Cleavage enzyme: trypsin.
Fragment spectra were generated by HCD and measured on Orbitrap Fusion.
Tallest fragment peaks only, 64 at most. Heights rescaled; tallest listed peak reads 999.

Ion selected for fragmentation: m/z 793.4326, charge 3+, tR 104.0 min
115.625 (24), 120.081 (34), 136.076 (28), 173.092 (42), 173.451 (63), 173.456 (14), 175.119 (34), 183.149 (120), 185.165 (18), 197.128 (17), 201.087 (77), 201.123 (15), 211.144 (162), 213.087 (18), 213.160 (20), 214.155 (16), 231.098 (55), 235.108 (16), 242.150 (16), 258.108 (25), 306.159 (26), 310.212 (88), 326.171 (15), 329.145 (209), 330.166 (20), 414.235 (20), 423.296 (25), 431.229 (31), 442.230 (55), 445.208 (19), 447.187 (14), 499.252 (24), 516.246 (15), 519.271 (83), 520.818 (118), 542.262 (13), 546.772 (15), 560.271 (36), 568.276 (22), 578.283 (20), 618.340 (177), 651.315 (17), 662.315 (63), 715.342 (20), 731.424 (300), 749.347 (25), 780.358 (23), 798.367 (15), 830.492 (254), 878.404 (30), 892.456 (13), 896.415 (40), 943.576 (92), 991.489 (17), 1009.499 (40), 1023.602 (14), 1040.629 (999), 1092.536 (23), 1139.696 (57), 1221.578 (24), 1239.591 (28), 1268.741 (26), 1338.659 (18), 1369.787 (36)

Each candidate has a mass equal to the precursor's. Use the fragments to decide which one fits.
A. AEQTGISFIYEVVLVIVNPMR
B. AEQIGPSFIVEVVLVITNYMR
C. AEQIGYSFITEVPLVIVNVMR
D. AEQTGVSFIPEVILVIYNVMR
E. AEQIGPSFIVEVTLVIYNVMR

Answer: C
Matches (b and y ions) = 10 for A, 6 for B, 22 for C, 5 for D and 7 for E.

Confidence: very high, 99%
Identified fragments: 120.081 = imm(F), 136.076 = imm(Y), 173.092 = a2, 175.119 = y1, 183.149 = internal PL-CO, 185.165 = internal LV-CO, 197.128 = internal VP, 201.087 = b2, 211.144 = internal PL, 213.087 = internal TE-H2O, 213.160 = internal LV, 214.155 = internal QI-CO, 231.098 = internal TE, 235.108 = internal SF, 242.150 = internal QI, 258.108 = internal EQ, 306.159 = y2, 310.212 = internal VPL, 326.171 = internal EVP, 329.145 = b3, 330.166 = internal TEV, 414.235 = a4, 423.296 = internal PLVI, 442.230 = b4, 499.252 = b5, 519.271 = y4, 520.818 = y9++, 618.340 = y5, 662.315 = b6, 731.424 = y6, 749.347 = b7, 830.492 = y7, 878.404 = b8-H2O, 896.415 = b8, 943.576 = y8, 991.489 = b9-H2O, 1009.499 = b9, 1023.602 = y9-NH3, 1040.629 = y9, 1092.536 = b10-H2O, 1139.696 = y10, 1221.578 = b11-H2O, 1239.591 = b11, 1268.741 = y11, 1338.659 = b12, 1369.787 = y12